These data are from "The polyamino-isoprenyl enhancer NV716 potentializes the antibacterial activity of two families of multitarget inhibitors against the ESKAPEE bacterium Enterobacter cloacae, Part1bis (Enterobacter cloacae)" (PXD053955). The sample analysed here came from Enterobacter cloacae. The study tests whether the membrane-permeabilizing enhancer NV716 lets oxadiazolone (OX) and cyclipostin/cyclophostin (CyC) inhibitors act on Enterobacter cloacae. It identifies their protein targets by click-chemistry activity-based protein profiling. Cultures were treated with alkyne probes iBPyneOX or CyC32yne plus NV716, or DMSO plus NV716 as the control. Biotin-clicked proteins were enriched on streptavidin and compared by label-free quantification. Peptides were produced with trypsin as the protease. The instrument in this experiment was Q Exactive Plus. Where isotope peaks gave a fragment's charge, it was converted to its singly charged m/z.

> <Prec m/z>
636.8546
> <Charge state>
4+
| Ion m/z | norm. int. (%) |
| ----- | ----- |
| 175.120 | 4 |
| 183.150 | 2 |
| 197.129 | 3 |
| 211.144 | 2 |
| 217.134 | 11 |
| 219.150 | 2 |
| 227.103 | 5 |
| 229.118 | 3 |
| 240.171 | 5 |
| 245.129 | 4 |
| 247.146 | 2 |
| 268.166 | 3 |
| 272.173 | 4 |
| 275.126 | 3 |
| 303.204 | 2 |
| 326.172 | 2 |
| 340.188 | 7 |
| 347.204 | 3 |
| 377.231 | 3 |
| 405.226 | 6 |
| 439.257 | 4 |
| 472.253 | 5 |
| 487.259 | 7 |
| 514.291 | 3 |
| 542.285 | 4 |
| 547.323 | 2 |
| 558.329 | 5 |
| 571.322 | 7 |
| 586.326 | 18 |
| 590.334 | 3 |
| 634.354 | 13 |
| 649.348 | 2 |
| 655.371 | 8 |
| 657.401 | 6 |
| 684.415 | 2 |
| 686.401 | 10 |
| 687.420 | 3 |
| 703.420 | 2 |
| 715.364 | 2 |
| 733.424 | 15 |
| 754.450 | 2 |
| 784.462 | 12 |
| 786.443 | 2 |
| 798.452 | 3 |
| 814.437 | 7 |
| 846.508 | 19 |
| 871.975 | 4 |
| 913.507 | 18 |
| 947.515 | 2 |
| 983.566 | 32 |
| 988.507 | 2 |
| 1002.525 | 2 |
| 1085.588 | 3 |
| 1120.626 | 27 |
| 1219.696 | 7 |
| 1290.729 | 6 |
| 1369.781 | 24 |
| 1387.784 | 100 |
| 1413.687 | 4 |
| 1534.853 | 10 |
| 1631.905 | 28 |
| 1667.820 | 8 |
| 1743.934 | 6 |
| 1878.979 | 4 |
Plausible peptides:
  VPELFVVEPFPAVHHLVSTVTAR - 99%
Calculated mass: 2543.3900 Da
Precursor error: -0.3 ppm
Matched intensity: 81%
Bond coverage: 18 of 22
From protein: Aminodeoxychorismate synthase component 1 (pabB, A0A7H8UKS6)
Location: 314-336
Taxon: Enterobacter cloacae
Observed mass: 2543.389 Da
Assigned peaks: {"1387.78": "y13+", "983.57": "y9+", "1631.91": "y15+", "1120.63": "y10+", "1369.78": "y13-H2O+", "846.51": "y8+", "913.51": "b8+", "586.33": "b5+", "733.42": "y7+", "634.35": "y6+", "784.46": "b7+", "217.13": "internal-PF-CO", "1534.85": "y14+", "655.37": "internal-PAVHHL", "340.19": "internal-PEL", "1219.70": "y11+", "487.26": "internal-PELF", "1290.73": "y12+", "405.23": "internal-PAVH", "1743.93": "y16-NH3+", "558.33": "a5+", "227.10": "internal-PE", "542.29": "internal-PAVHH", "245.13": "internal-PF", "439.26": "b4+", "175.12": "y1+", "871.98": "y16-H2O++", "197.13": "b2+", "229.12": "internal-VE", "268.17": "internal-PAV", "347.20": "y3+", "275.13": "internal-HH", "219.15": "internal-FV-CO", "326.17": "b3+", "547.32": "y5+", "649.35": "internal-PFPAVH", "247.15": "internal-FV"}